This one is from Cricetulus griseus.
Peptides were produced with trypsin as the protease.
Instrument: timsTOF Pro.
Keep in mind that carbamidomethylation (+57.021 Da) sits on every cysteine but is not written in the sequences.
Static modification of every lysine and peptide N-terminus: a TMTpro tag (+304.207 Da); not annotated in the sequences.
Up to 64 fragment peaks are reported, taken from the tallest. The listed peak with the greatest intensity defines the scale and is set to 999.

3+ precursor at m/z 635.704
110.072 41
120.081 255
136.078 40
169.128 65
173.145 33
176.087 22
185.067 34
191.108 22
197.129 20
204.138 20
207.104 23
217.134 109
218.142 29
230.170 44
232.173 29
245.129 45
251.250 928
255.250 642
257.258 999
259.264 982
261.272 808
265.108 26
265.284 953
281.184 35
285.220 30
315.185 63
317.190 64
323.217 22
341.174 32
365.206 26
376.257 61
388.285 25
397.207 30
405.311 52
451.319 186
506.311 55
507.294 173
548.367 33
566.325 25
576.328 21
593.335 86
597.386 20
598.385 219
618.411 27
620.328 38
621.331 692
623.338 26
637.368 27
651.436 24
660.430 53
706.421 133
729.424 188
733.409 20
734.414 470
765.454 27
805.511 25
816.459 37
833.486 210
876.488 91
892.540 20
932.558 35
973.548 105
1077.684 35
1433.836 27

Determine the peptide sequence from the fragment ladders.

The precursor ion at m/z 635.704 carries charge 3+, so its neutral mass is 1904.090 Da.

Series: y; read from: C-terminus; start: water plus a proton (19.018):
y1 451.319: +432.301 = K(+304.21)
y2 598.385: +147.066 = F
y3 729.424: +131.039 = M
y4 876.488: +147.064 = F
y5 973.548: +97.060 = P
What is left from the last y ion to MH+: 931.55 = a gap, left open

b ladder (N-terminus first), start = proton (1.007):
b1 376.257: +375.250 = A with the terminal +304.21
b2 507.294: +131.037 = M
b3 621.331: +114.037 = N
b4 734.414: +113.083 = L/I
b5 833.486: +99.072 = V
b6 932.558: +99.072 = V

For the matched peptide, AMNIVVPFMFK, the calculated mass is 1904.091 Da. The steps do not tell L from I, so the letters chosen there are not shown by the ladders.

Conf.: 99%
Labelled peaks: 120.081 -> imm. F, 376.257 -> b1, 451.319 -> y1, 507.294 -> b2, 593.335 -> a3, 598.385 -> y2, 621.331 -> b3, 706.421 -> a4, 729.424 -> y3, 734.414 -> b4, 816.459 -> b5-17, 833.486 -> b5, 876.488 -> y4, 932.558 -> b6, 973.548 -> y5